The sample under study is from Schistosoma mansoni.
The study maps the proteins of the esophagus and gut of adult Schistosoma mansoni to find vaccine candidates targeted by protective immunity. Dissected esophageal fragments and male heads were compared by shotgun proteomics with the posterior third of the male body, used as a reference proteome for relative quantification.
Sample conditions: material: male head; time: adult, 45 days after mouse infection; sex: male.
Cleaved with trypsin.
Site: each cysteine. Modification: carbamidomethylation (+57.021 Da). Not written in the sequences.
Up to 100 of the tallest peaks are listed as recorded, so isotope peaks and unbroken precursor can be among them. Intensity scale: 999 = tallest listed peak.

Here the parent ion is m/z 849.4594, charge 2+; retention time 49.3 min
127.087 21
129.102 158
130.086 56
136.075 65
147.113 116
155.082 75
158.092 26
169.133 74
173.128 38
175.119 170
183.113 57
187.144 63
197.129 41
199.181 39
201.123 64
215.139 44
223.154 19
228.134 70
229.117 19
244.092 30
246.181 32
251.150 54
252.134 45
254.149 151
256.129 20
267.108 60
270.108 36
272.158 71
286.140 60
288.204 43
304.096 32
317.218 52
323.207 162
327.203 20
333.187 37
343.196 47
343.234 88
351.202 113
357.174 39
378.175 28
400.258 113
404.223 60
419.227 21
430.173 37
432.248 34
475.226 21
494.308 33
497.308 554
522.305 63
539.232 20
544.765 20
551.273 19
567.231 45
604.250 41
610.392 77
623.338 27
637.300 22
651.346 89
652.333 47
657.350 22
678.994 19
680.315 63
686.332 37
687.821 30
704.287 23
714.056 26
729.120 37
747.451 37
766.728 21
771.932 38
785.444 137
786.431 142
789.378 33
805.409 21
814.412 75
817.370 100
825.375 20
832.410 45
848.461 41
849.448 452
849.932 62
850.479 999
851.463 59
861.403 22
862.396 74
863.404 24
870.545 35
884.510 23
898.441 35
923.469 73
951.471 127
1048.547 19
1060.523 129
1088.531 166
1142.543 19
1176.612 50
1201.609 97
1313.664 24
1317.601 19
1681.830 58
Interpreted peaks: 147.113 -> y1 +K | 246.181 -> y2 +V | 343.234 -> y3 +P | 400.258 -> y4 +G | 497.308 -> y5 +P | 610.392 -> y6 +L | 747.451 -> y7 +H | 884.510 -> y8 +H | 1176.612 -> y10 +EY | 1313.664 -> y11 +H | 657.350 -> y11++ | 201.123 -> b2 +LS | 272.158 -> b3 +A | 522.305 -> b5 +LH | 651.346 -> b6 +E | 814.412 -> b7 +Y | 951.471 -> b8 +H | 1088.531 -> b9 +H | 544.765 -> b9++ | 1201.609 -> b10 +L | 129.102 -> y1-H2O | 130.086 -> y1-NH3 | 183.113 -> b2-H2O | 254.149 -> b3-H2O | 173.128 -> a2 | 494.308 -> a5 | 923.469 -> a8 | 252.134 -> int(PGP) | 351.202 -> int(PGPV) | 430.173 -> int(HEY) | 551.273 -> int(YHHL) | 567.231 -> int(HEYH) | 136.075 -> immonium Y
Sequences that fit: {"LSALHEYHHLPGPVK": "near certain, 99%"}
Calculated mass: 1696.9049 Da
Error: -0.4 ppm
Share of listed intensity explained: 38%
Protein: Nucleosome assembly protein (A0A5K4F8R8)
Position in protein: 30-44
Neutral mass: 1696.904 Da
Stretches of unproven order: L1-S2